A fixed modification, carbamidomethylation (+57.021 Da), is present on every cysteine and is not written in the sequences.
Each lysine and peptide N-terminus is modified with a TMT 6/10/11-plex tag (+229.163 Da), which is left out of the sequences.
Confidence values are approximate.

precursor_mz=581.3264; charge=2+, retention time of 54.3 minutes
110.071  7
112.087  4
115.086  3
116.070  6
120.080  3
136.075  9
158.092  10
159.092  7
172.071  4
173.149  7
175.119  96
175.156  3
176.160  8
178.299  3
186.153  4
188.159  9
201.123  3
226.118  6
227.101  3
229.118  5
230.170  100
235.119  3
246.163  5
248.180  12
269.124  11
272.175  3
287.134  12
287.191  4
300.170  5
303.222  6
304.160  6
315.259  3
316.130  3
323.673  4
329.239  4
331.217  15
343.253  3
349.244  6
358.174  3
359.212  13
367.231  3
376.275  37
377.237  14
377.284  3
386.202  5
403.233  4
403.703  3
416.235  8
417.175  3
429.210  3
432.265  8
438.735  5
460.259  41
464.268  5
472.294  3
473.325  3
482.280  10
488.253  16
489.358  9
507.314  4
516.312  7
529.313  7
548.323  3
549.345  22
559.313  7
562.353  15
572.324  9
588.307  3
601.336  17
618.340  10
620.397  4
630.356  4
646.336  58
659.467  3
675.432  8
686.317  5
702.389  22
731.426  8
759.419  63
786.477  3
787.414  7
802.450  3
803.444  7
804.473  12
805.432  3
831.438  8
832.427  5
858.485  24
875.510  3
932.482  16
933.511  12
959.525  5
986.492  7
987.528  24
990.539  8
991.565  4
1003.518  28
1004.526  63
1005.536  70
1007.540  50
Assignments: 175.119 is y1 +R, 304.160 is y2 +E, 403.233 is y3 +V, 516.312 is y4 +L, 702.389 is y5 +W, 831.438 is y6 +E, 331.217 is b1 +T, 460.259 is b2 +E, 646.336 is b3 +W, 759.419 is b4 +L, 858.485 is b5 +V, 987.528 is b6 +E, 158.092 is y1-NH3, 287.134 is y2-NH3, 386.202 is y3-NH3, 303.222 is a1, 432.265 is a2, 618.340 is a3, 731.426 is a4, 572.324 is p-H2O++, 429.210 is EWL internal, 112.087 is Imm-R-NH3, 159.092 is Imm-W, 230.170 is intact tag
Peptide: TEWLVER (0.99)
Modifications: only the fixed ones | Calculated mass: 1160.6393 Da | Intensity explained: 44% | Bonds covered: 6 of 6 | Protein: Mitochondrial intermediate peptidase (Mipep, A6H611) | Location: 86-92 | Precursor neutral mass: 1160.638 Da

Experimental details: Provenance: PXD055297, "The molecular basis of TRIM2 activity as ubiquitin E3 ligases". Species in the dataset: Homo sapiens and Mus musculus. Experimental condition: method: TMT isobaric labelling, high pH reversed-phase fractionation, nanoLC-MS/MS DDA; fraction: fraction 11. Digested with trypsin. The technique used to fragment the peptides was HCD.